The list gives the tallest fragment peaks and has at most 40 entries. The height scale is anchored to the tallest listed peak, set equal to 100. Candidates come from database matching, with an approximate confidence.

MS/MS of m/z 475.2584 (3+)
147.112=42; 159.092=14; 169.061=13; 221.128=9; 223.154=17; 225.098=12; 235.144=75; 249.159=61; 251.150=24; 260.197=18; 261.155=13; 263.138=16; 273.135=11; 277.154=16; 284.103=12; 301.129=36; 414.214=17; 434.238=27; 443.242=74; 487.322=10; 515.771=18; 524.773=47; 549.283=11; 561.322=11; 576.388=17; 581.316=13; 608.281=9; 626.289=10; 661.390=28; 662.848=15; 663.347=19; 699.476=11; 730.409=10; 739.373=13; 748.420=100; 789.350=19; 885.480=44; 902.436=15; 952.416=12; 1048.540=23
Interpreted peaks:
y1	147.112
HS internal	225.098
a2	235.144
YI-CO internal	249.159
y2	260.197
b2	263.138
YH-CO internal	273.135
YI internal	277.154
YH internal	301.129
IYH internal	414.214
y9-H2O^2+	434.238
y9^2+	443.242
y5	487.322
y10-H2O^2+	515.771
y10^2+	524.773
y11^2+	581.316
y7	661.390
y12^2+	662.848
y12^2+ 13C	663.347
y8-H2O	730.409
y8	748.420
y9	885.480
y10	1048.540
Interpretation: VYIYHSSSGGLLK
Confidence in the match: 0.99
Runners-up: -
Modifications: none | Formula: C66H102N16O19 | Calculated mass: 1422.7507 Da | Protein: Integrin alpha 3 variant B (Itga3, I4DUB5) | Residues: 399-411 | Order taken from the database: G9-L11

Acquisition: The material is from Rattus norvegicus. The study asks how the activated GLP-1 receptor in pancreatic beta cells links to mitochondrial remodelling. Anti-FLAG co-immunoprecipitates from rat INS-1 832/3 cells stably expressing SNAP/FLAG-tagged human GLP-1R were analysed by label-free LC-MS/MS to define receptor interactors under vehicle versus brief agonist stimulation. Experimental condition: material: beta cell line (insulinoma cells); extract: anti-FLAG co-immunoprecipitate, on-bead tryptic digest. Cleaved with trypsin. Run on Q Exactive, fragmented with HCD.